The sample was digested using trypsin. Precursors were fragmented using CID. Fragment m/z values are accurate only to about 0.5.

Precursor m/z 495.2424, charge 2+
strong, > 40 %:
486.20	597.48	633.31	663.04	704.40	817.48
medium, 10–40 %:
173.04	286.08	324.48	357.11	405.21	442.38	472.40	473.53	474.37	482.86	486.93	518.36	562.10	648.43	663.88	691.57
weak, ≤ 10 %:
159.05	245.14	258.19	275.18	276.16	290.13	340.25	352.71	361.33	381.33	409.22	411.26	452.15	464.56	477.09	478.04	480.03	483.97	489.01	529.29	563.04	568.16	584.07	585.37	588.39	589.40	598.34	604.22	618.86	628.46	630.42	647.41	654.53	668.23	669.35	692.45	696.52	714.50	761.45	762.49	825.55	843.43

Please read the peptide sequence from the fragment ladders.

The precursor's neutral mass is 988.470 Da, given m/z 495.2424 and charge 2+.

y series (read from the C-terminus; start 19.018, water plus a proton):
y2 276.16: +257.14 = tentatively A + W, or C(+57.02) + P, or E + K/Q, or R + T, order unknown
y3 405.21: +129.05 = E
y4 518.36: +113.15 = L/I
y5 633.31: +114.95 = D
y6 704.40: +71.09 = A
y7 817.48: +113.08 = L/I
The gap from the last y ion to the whole peptide (MH+) is 172.00, which corresponds to tentatively A + T, or D + G, order unknown

For the b series, read from the N-terminus and start from a proton (1.007):
b(n) 173.04: +172.03 = tentatively A + T, or D + G, order unknown
b(n) 286.08: +113.04 = L/I
b(n) 357.11: +71.03 = A
b(n) 585.37: +228.26 = tentatively D + L/I, or E + V, or M + P, or N + N, order unknown
b(n) 843.43: +258.06 = possibly E + E
Remainder from the last b ion to MH+ minus water: 128.04 = K/Q

The complement of y 276.16 lies 129.11 from b 843.43: E

Result: (172.03 Da)LADLEE(K/Q), incomplete where a mass is shown. L is written for L/I.

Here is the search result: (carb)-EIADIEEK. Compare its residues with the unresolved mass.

The gap of 172.03 is (carb)-E, calculated 172.048.
Its calculated mass is 988.471 Da, and the precursor gives 988.470.

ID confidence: strong
Interpreted peaks:
ion	m/z
b1+	173.04
y2+	276.16
b2+	286.08
y6++	352.71
b3+	357.11
y3+	405.21
y7++	409.22
precursor-H2O++	486.20
y4+	518.36
b5+	585.37
y5+	633.31
y6+	704.40
y7+	817.48
b7+	843.43